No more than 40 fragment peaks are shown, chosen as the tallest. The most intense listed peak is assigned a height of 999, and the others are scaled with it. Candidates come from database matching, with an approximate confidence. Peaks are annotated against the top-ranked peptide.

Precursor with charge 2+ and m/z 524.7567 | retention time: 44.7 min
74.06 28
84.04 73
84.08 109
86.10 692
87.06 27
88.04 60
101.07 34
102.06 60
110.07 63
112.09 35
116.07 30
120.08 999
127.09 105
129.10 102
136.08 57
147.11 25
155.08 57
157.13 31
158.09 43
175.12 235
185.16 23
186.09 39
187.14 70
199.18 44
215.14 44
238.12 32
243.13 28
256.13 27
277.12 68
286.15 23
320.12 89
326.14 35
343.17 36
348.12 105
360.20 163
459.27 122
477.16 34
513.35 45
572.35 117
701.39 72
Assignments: 84.04 immonium E-H2O, 86.10 immonium L/I, 88.04 immonium D, 101.07 immonium Q, 102.06 immonium E, 112.09 immonium R-NH3, 120.08 immonium F, 158.09 y1-NH3, 175.12 y1, 186.09 internal GQ, 215.14 internal EL-CO, 243.13 internal EL, 277.12 internal FE, 286.15 y2-NH3, 320.12 a3, 343.17 y3-NH3, 348.12 b3, 360.20 y3, 459.27 y4, 477.16 b4, 572.35 y5, 701.39 y6
Likeliest peptide: [Formyl]-GDFELVGQR [85%]; something unlisted [15%]
Chemical formula: C45H69N13O16
Calculated mass: 1047.4985 Da
Intensity explained: 78%
Backbone bonds with an ion: 5 of 8
Measured neutral mass: 1047.499 Da
Order not shown by the fragments: G1-F3, G7-Q8

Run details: Peptides were generated by digestion with trypsin. The spectra were recorded with HCD fragmentation.